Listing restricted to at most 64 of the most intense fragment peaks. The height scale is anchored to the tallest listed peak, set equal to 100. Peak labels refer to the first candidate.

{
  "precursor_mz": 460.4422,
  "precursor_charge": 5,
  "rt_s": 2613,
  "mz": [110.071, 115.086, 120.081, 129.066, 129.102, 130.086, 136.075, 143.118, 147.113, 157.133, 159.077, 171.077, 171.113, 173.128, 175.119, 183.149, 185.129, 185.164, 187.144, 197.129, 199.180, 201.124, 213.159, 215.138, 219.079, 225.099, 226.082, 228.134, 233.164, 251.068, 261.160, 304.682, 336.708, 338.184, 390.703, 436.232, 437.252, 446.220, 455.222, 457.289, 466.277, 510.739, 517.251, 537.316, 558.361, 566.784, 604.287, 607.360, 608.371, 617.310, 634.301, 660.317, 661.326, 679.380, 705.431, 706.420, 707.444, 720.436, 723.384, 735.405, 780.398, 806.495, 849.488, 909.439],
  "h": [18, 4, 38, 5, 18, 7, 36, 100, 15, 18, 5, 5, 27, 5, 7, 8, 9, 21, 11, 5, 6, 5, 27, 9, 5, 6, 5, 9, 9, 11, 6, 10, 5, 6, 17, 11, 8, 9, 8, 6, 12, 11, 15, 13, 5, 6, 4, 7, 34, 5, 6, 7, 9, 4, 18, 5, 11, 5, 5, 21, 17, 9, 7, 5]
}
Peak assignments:
* 147.113 = y(1) +K
* 466.277 = y(3) +YR
* 537.316 = y(4) +A
* 304.682 = y(5)++ +A
* 723.384 = y(6) +D
* 780.398 = y(7) +G
* 390.703 = y(7)++
* 909.439 = y(8) +E
* 455.222 = y(8)++
* 171.113 = b(2) +AV
* 228.134 = b(3) +G
* 129.102 = y(1)-H2O
* 130.086 = y(1)-NH3
* 446.220 = y(8)-H2O++
* 510.739 = y(9)-NH3++
* 143.118 = a(2)
* 173.128 = internal IS-CO
* 185.164 = internal VL-CO
* 201.124 = internal IS
* 213.159 = internal VL
* 225.099 = internal SH
* 338.184 = internal ISH
* 437.252 = internal ISHV
* 110.071 = imm. H
* 136.075 = imm. Y
Sequence: AVGLISHVLEQNQEGDAAYRK
Confidence: probable
Alternative assignments: none
Modifications: none; Mass error: -0.8 ppm; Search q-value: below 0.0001; Measured neutral mass: 2297.175 Da; Residues whose order the peaks leave open: A1-V2, L4-Q13, Y19-R20

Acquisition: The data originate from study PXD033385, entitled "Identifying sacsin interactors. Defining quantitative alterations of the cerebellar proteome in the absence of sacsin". Species listed for the study: Homo sapiens and Mus musculus. Digestion enzyme: trypsin. Spectra were acquired by HCD fragmentation.